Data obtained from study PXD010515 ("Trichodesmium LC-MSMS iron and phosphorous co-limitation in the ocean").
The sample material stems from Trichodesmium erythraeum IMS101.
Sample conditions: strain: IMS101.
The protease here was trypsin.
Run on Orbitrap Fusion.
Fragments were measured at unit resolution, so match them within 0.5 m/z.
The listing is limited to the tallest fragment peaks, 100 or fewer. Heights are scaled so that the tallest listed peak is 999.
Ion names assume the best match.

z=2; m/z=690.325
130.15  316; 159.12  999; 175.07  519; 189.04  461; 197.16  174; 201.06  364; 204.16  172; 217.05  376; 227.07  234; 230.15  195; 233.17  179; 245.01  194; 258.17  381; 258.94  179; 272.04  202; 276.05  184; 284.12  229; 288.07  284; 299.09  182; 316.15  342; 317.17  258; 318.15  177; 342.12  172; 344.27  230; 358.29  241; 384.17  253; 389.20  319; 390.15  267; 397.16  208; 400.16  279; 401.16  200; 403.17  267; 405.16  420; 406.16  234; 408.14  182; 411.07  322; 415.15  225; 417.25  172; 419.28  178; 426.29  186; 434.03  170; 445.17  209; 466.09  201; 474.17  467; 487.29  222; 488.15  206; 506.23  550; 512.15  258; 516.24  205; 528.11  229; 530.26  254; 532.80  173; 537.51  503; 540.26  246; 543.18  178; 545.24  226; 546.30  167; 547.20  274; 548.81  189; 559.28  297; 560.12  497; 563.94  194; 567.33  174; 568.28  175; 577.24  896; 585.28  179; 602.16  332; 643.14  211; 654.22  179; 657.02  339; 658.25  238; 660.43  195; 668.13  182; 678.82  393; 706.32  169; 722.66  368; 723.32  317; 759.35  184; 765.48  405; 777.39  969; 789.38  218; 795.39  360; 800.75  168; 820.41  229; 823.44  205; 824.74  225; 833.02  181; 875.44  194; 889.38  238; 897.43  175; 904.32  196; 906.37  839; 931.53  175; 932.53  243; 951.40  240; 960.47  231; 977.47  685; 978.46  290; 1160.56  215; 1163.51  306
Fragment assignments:
- y2 +GK, 204.16
- y4 +NS, 405.16
- y5 +T, 506.23
- y6 +A, 577.24
- y8 +SL, 777.39
- y8^2, 389.20
- y9 +E, 906.37
- y10 +A, 977.47
- y11 +W, 1163.51
- b2 +SE, 217.05
- b3 +W, 403.17
- b4 +A, 474.17
- y6-H2O, 559.28
- y8-H2O, 759.35
- y9-NH3, 889.38
- y10-NH3, 960.47
- b5-H2O, 585.28
- a2, 189.04
- immonium W, 159.12
- y10 isotope, 978.46
Proposed sequence: SEWAESLATNSGK
Confidence: 0.99
Calculated mass: 1378.6365 Da; Cleavages seen: 8 of 12; Protein match: Adenosylcobinamide kinase (Tery_3432, Q10YZ9); Species: Trichodesmium erythraeum